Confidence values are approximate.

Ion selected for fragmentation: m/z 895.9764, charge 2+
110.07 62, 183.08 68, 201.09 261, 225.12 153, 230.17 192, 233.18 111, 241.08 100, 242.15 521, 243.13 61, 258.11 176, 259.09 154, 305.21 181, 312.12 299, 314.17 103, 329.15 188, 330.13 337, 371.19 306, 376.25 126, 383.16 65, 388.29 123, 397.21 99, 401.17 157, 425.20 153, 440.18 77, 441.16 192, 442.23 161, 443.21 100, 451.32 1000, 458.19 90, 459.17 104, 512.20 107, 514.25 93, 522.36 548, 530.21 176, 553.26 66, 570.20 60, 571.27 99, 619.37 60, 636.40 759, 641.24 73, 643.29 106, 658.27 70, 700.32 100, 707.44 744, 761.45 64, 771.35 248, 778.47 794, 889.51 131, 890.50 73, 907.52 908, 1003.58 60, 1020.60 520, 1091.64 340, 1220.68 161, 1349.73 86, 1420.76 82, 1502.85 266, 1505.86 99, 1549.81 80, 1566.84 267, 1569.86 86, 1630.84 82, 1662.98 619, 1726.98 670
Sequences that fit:
#1 LQEAEEAIEAANAK[+304.2071] (0.99)
Mods: a TMTpro tag on K14; Species: Python bivittatus
Assignments:
451.32	y1
907.52	y6
778.47	y5
636.40	y3
707.44	y4
522.36	y2
242.15	b2
1020.60	y7
1091.64	y8
330.13	int(EAE)
371.19	b3
312.12	int(EAE-H2O)
201.09	int(EA)
771.35	b7
329.15	int(QEA)
305.21	cleaved tag
258.11	int(QE)
442.23	b4
1220.68	y9
401.17	int(AEEA)
259.09	int(EE)
425.20	b4-NH3
225.12	b2-NH3
889.51	y6-H2O
459.17	int(EAEE)
314.17	int(EAI)
443.21	int(EEAI)
700.32	b6
241.08	int(EE-H2O)
571.27	b5
458.19	int(QEAE)
1349.73	y10
1420.76	y11
1549.81	y12
890.50	y6-NH3
183.08	int(EA-H2O)
553.26	b5-H2O
761.45	y5-NH3
243.13	int(IE)
1003.58	y7-NH3
619.37	y3-NH3

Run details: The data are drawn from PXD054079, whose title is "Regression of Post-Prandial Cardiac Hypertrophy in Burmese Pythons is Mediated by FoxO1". Organism of origin: Python bivittatus. Recorded for this sample: material: heart ventricle tissue; mixed: pooled feeding timepoints (TMT multiplex). enzyme=trypsin. The mass spectrometer used for acquisition was Q Exactive HF-X. Fragments with a clear isotope pattern were recalculated as singly charged ions.